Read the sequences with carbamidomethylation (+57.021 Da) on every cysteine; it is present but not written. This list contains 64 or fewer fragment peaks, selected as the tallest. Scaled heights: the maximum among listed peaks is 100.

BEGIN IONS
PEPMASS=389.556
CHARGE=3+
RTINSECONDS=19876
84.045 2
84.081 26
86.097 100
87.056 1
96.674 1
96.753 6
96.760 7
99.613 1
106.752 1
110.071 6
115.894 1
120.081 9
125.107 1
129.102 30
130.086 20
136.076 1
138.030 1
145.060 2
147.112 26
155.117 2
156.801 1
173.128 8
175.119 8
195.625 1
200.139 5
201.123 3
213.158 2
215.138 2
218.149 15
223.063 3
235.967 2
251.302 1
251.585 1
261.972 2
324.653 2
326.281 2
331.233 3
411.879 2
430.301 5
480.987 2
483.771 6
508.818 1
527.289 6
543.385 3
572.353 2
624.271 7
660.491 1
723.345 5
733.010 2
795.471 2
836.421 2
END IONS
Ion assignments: 147.112: y1 | 218.149: y2 | 331.233: y3 | 430.301: y4 | 543.385: y5 | 795.471: y7 | 483.771: y9++ | 527.289: y10++ | 201.123: b2 | 624.271: b6 | 836.421: b8 | 129.102: y1-H2O | 130.086: y1-NH3 | 200.139: y2-H2O | 173.128: a2 | 145.060: int. SG | 213.158: int. IV | 84.081: imm. K-NH3 | 86.097: imm. L/I | 87.056: imm. N | 110.071: imm. H
Rank 1: LSGNDHIVIAK (very strong, 99%)
Modifications: none
Elemental formula: C51H87N15O16
Matched intensity: 79%
Neutral mass: 1165.646 Da
Order not fixed by the main ion series: G3-N4, D5-H6

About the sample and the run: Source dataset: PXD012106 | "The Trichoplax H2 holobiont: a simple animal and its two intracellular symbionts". Material from Trichoplax sp. H2 was analysed. Conditions of this sample: material: whole animals. The protease here was trypsin. Fragmentation: HCD; instrument: Q Exactive.